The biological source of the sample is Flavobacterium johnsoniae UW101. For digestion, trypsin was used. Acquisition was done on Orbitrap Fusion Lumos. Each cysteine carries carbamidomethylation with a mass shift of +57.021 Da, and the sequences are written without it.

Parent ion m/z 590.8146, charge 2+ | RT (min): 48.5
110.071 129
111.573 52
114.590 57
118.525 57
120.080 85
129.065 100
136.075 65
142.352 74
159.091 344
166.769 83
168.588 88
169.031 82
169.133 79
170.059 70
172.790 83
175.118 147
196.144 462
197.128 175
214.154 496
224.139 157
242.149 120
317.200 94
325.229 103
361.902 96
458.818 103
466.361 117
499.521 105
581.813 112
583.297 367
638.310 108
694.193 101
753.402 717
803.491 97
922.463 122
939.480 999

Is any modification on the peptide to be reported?
No, none to report.

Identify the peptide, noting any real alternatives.
QIWGINFFR, 99%

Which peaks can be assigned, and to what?
939.480 = y7 | 753.402 = y6 | 214.154 = a2 | 583.297 = y4 | 159.091 = imm. W | 224.139 = b2-H2O | 175.118 = y1 | 242.149 = b2 | 581.813 = precursor-H2O 2+ | 120.080 = imm. F

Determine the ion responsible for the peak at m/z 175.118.
That's y1 at m/z 175.118, in other words the last residue (R), charge 1+.

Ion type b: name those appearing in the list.
b2.

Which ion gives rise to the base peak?
At m/z 939.480: y7, corresponding to the last 7 residues (WGINFFR), charge 1+.